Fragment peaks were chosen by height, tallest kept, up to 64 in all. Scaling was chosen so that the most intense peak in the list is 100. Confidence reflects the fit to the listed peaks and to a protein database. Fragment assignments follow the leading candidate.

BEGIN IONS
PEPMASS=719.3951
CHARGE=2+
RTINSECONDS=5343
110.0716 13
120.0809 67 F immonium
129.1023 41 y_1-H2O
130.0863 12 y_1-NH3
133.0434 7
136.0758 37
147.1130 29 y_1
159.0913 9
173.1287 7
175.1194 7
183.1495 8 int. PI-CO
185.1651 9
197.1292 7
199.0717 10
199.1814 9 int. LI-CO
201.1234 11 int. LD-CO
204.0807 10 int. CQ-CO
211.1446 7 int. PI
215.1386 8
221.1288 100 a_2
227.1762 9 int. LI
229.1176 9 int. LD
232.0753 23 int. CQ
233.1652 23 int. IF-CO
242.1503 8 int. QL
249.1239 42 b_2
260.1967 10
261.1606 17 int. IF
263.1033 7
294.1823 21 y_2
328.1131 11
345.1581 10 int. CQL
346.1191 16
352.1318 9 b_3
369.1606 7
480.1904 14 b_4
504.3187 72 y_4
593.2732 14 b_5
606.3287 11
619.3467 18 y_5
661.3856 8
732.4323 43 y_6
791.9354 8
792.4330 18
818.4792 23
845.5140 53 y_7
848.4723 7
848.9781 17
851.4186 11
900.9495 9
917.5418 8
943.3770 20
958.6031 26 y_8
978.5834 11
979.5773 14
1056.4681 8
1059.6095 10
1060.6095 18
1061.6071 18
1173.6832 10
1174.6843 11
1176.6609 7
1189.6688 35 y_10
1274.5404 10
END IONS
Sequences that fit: {"TFCQLILDPIFK": "confident, 99%"}
Modified residues: none
Bond coverage: 9 of 11
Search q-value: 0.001

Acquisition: This sample is of Mus musculus origin. Nuclear/cytoplasmic protein kit extraction, sonication, acetone precipitation, trypsin digestion, DTT/IAA; nanoLC (EASY-nLC 1200, 25 cm C18, 90 min gradient) on Orbitrap Exploris 480 with FAIMS (-45/-65 V), DDA top-25 HCD. Sample conditions: material: primary myoblasts; genotype: floxed control (Tnf flox); time: 2 days differentiation; extract: cytoplasmic protein fraction. The protein sample was treated with trypsin for digestion. These are HCD spectra acquired on Orbitrap Exploris 480.